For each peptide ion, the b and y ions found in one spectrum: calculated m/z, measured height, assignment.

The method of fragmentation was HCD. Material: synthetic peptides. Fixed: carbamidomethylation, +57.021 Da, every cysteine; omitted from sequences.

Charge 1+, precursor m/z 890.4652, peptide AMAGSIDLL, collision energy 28
203.085 : 180 = b2; 331.143 : 170 = b4; 418.175 : 470 = b5; 531.260 : 260 = b6; 646.286 : 999 = b7; 759.371 : 370 = b8

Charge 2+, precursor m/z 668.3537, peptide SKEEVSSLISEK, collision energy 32
147.113 : 270 = y1; 216.134 : 859 = b2; 276.155 : 110 = y2; 345.177 : 460 = b3; 363.187 : 789 = y3; 474.219 : 160 = b4; 476.271 : 250 = y4; 560.790 : 20 = y10 2+;
573.288 : 170 = b5; 589.356 : 70 = y5; 624.838 : 230 = y11 2+; 660.320 : 90 = b6; 676.388 : 160 = y6; 747.352 : 50 = b7; 763.420 : 709 = y7; 860.436 : 110 = b8;
862.488 : 400 = y8; 973.520 : 160 = b9; 991.531 : 480 = y9; 1060.552 : 20 = b10; 1120.573 : 999 = y10; 1189.595 : 30 = b11

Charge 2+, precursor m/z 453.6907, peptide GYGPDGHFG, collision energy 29
221.092 : 350 = b2; 223.108 : 100 = y2; 278.114 : 100 = b3; 315.138 : 749 = y6 2+; 343.648 : 290 = y7 2+; 360.167 : 190 = y3; 417.188 : 200 = y4; 532.215 : 599 = y5;
629.268 : 290 = y6; 686.289 : 999 = y7

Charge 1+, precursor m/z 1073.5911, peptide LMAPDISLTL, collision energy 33
132.102 : 10 = y1; 233.150 : 300 = y2; 245.132 : 999 = b2; 316.169 : 739 = b3; 346.234 : 40 = y3; 433.266 : 40 = y4; 528.249 : 589 = b5; 546.350 : 30 = y5;
641.333 : 230 = b6; 728.365 : 200 = b7; 758.429 : 440 = y7; 829.467 : 140 = y8; 841.449 : 50 = b8; 942.496 : 20 = b9

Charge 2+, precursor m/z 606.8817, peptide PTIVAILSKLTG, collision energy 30
177.087 : 380 = y2; 199.108 : 919 = b2; 290.171 : 90 = y3; 312.192 : 999 = b3; 411.260 : 619 = b4; 418.266 : 260 = y4; 462.300 : 30 = b9 2+; 482.297 : 659 = b5;
505.298 : 490 = y5; 518.842 : 160 = b10 2+; 569.366 : 190 = b11 2+; 595.381 : 490 = b6; 618.382 : 539 = y6; 708.465 : 200 = b7; 731.466 : 480 = y7; 795.497 : 120 = b8;
802.503 : 779 = y8; 901.572 : 509 = y9; 923.592 : 150 = b9; 1014.656 : 250 = y10; 1036.677 : 130 = b10; 1115.703 : 140 = y11

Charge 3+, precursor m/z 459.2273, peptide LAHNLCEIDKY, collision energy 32
182.081 : 699 = y1; 218.619 : 70 = b4 2+; 275.161 : 110 = b5 2+; 310.176 : 629 = y2; 322.187 : 460 = b3; 355.176 : 40 = b6 2+; 425.203 : 749 = y3; 436.230 : 999 = b4;
538.287 : 470 = y4; 549.314 : 749 = b5; 631.795 : 70 = y10 2+; 667.330 : 270 = y5; 709.345 : 170 = b6; 827.360 : 100 = y6; 838.388 : 190 = b7; 1054.487 : 50 = y8

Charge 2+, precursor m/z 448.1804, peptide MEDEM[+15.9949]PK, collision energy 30
147.113 : 240 = y1; 244.166 : 370 = y2; 261.090 : 280 = b2; 391.201 : 60 = y3; 520.244 : 250 = y4; 635.271 : 929 = y5; 764.313 : 999 = y6

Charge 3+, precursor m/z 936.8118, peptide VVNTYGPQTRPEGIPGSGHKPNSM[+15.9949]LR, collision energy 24
648.828 : 999 = y12 2+; 733.366 : 666 = y6; 1038.535 : 666 = b20 2+; 1116.580 : 999 = b10; 1198.100 : 333 = y22 2+

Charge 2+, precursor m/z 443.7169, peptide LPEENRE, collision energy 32
211.144 : 30 = b2; 304.162 : 10 = y2; 387.175 : 999 = y6 2+; 418.204 : 140 = y3; 547.247 : 360 = y4; 676.290 : 729 = y5; 773.342 : 490 = y6

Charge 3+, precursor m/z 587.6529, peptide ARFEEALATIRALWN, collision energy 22
133.061 : 300 = y1; 319.140 : 310 = y2; 352.672 : 40 = b6 2+; 409.214 : 110 = b7 2+; 432.224 : 20 = y3; 437.251 : 40 = y7 2+; 444.732 : 90 = b8 2+; 472.769 : 40 = y8 2+;
495.256 : 50 = b9 2+; 503.261 : 20 = y4; 629.849 : 100 = b11 2+; 633.299 : 20 = b5; 659.362 : 90 = y5; 665.367 : 110 = b12 2+; 704.336 : 150 = b6; 721.909 : 999 = b13 2+;
772.446 : 80 = y6; 814.949 : 709 = b14 2+; 817.420 : 120 = b7; 873.494 : 150 = y7; 888.457 : 60 = b8; 944.531 : 100 = y8; 989.505 : 20 = b9